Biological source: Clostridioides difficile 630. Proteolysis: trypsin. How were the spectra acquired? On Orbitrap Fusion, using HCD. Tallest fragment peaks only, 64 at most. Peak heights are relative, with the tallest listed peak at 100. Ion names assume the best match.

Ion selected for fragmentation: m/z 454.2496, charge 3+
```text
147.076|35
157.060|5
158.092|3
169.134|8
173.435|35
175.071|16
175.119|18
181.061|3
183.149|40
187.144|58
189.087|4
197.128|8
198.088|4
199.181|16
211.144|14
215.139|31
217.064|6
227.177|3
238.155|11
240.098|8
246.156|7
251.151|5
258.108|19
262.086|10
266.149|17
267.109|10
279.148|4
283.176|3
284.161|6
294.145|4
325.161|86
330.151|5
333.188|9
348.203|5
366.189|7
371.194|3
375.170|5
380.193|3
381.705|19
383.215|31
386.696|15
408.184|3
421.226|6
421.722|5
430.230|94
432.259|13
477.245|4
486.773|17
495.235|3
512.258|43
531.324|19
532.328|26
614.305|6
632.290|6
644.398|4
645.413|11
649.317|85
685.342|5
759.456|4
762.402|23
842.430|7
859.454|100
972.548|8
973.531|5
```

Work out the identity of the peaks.
147.08 -> a2, 157.06 -> b2-H2O, 158.09 -> y1-NH3, 175.07 -> b2, 175.12 -> y1, 183.15 -> IP-CO internal, 187.14 -> TI-CO internal, 189.09 -> ST internal, 197.13 -> TI-H2O internal, 199.18 -> II-CO internal, 211.14 -> IP internal, 215.14 -> TI internal, 227.18 -> II internal, 246.16 -> y2, 251.15 -> IH internal, 258.11 -> b3-H2O, 267.11 -> HE internal, 325.16 -> y5^2+, 348.20 -> PIH internal, 366.19 -> y3-NH3, 371.19 -> b4-H2O, 380.19 -> IHE internal, 381.71 -> y6^2+, 383.22 -> y3, 421.23 -> y7-H2O^2+, 430.23 -> y7^2+, 477.25 -> PIHE internal, 486.77 -> y8^2+, 495.24 -> y4-NH3, 512.26 -> y4, 614.31 -> PIHEH internal, 632.29 -> y5-NH3, 649.32 -> y5, 685.34 -> PIHEHA internal, 762.40 -> y6, 842.43 -> y7-NH3, 859.45 -> y7

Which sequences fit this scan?
SSTIIPIHEHAR (high)
Likely also present: M(ox)NIVVGTR, charge 2, m/z 453.25; its peaks: 262.09 -> b2, 333.19 -> y3, 375.17 -> b3, 432.26 -> y4, 531.32 -> y5